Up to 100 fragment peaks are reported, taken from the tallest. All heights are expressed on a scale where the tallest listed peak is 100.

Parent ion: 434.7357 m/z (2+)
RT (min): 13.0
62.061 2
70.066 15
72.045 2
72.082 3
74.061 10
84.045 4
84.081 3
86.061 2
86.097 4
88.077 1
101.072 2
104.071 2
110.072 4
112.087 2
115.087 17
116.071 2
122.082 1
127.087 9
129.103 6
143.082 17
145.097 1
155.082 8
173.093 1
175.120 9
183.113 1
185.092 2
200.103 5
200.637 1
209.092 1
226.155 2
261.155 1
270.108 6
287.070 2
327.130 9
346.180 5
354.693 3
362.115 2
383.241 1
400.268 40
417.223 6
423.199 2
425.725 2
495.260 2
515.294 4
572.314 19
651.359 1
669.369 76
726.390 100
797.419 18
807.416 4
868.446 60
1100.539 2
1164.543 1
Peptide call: AAGPGDPKR (confidence 0.99)
PTMs: none
Chemical formula: C36H61N13O12
Precursor error: +0.7 ppm
Cleavages seen: 6 of 8
Protein: Telomerase RNA component interacting RNase (TRIR, Q9BQ61)
Species: Homo sapiens
Residues whose order the peaks leave open: P7-K8
Assignments:
175.120: y1 +R
400.268: y3 +PK
515.294: y4 +D
572.314: y5 +G
669.369: y6 +P
726.390: y7 +G
143.082: b2 +AA
200.103: b3 +G
383.241: y3-17
651.359: y6-18
354.693: y7-18^2+
115.087: a2
127.087: GP-28 internal
155.082: GP internal
226.155: PK internal
270.108: PGD internal
327.130: GPGD internal
495.260: PGDPK internal
70.066: imm. P
84.081: imm. K-17
112.087: imm. R-17

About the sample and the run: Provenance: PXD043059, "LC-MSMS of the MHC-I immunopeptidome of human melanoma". The sample is from Homo sapiens. Sample details: extract: MHC class I immunoprecipitated peptides. Measurement was carried out with no protease digestion. Instrument: orbitrap.